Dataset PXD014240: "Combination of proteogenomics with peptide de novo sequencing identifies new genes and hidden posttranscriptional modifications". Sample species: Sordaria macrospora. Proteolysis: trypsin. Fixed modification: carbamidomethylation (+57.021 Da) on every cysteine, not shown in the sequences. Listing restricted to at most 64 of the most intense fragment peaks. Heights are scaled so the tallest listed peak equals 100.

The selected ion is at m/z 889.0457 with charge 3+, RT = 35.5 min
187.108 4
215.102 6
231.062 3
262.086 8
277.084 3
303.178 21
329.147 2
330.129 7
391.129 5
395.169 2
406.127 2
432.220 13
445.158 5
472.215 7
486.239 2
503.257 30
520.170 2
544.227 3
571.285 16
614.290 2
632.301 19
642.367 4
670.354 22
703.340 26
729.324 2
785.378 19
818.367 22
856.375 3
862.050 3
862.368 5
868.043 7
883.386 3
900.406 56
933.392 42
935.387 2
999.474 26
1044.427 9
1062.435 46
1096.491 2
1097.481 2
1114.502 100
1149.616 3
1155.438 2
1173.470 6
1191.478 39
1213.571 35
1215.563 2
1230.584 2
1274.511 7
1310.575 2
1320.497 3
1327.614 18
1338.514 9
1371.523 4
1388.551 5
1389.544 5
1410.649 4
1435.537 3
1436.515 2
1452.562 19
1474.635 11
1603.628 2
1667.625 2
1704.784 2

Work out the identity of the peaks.
187.108 (internal-VD-CO), 215.102 (internal-VD), 231.062 (internal-DD), 262.086 (internal-NM[+15.9949]), 277.084 (internal-M[+15.9949]E), 303.178 (y2), 329.147 (internal-DVN), 330.129 (internal-VDD), 391.129 (internal-NM[+15.9949]E), 406.127 (internal-M[+15.9949]EE), 432.220 (y3), 445.158 (internal-DDVD), 472.215 (b4), 503.257 (y4), 520.170 (internal-NM[+15.9949]EE), 571.285 (b5), 614.290 (y5-H2O), 632.301 (y5), 670.354 (b6), 703.340 (y6), 785.378 (b7), 818.367 (y7), 883.386 (b8-NH3), 900.406 (b8), 933.392 (y8), 999.474 (b9), 1044.427 (y9-H2O), 1062.435 (y9), 1096.491 (b10-H2O), 1097.481 (b10-NH3), 1114.502 (b10), 1173.470 (y10-H2O), 1191.478 (y10), 1213.571 (b11), 1274.511 (y11-CH4SO), 1320.497 (y11-H2O), 1327.614 (b12), 1338.514 (y11), 1388.551 (y12-CH4SO), 1389.544 (y12-CH4SO M+1), 1410.649 (b13-CH4SO), 1435.537 (y12-NH3), 1452.562 (y12)

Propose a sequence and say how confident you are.
- ARDEVVDDVDVNM[+15.9949]EEDDAEAEQR (confidence 99%)

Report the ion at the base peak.
The ion observed at m/z 1114.502 is b10. It represents the first 10 residues (ARDEVVDDVD), charge 1+.

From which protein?
Histone-binding protein RBBP4-like N-terminal domain-containing protein (SMACR_06531, A0A8S8ZW92), residues 2 to 24.

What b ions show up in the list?
b4, b5, b6, b7, b8, b9, b10, b11 and b12.

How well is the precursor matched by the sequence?
The theoretical m/z is 889.0437, which gives an error of +2.2 ppm.